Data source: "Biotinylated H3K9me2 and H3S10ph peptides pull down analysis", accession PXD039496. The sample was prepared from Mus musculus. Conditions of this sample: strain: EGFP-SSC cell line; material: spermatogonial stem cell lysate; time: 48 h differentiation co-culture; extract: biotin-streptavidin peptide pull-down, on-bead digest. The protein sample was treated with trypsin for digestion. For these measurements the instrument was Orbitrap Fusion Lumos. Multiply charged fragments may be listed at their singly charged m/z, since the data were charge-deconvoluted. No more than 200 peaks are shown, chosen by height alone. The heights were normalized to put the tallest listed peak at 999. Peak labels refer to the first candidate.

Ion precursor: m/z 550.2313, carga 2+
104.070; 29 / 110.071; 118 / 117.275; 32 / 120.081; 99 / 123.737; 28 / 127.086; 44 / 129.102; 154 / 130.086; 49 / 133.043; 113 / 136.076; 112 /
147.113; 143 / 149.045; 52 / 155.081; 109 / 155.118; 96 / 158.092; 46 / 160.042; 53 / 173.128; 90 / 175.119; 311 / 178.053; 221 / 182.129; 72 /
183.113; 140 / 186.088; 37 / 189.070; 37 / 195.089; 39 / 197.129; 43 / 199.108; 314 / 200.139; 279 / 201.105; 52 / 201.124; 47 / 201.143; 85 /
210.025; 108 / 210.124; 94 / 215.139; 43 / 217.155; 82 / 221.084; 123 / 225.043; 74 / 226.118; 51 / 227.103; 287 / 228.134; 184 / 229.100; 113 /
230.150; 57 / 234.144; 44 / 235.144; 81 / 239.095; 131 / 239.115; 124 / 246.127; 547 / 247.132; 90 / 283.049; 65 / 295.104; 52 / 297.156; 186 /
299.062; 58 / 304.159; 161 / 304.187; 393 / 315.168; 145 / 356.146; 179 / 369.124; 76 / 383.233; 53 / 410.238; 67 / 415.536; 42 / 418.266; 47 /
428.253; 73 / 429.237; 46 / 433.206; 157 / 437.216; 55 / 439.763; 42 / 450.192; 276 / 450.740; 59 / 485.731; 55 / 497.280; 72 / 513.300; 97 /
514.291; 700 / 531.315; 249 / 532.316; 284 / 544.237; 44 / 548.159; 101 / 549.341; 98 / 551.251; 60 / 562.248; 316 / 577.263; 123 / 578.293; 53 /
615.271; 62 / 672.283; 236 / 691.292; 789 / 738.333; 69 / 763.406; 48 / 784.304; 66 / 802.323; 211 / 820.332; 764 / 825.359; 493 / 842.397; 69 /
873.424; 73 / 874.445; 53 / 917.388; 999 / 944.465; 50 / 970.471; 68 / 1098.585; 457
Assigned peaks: 175.119 y1 +R, 304.159 y2 +E, 433.206 y3 +E, 562.248 y4 +E, 691.292 y5 +E, 820.332 y6 +E, 917.388 y7 +P, 158.092 y1-NH3, 544.237 y4-H2O, 802.323 y6-H2O, 450.192 y7-H2O++, 155.081 a2, 356.146 int PEE
Match: (-17.03)-QAPEEEEER
Estimated confidence: confident, 99%
Not ruled out: none
Mods: cyclisation to pyroglutamate on the N-terminus | Theoretical neutral mass: 1098.4465 Da | Precursor mass error: +1.4 ppm | Bond coverage: 7 of 8 | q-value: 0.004 | From protein: pre-rRNA 2'-O-ribose RNA methyltransferase FTSJ3 (Ftsj3, Q9DBE9) | Organism: Mus musculus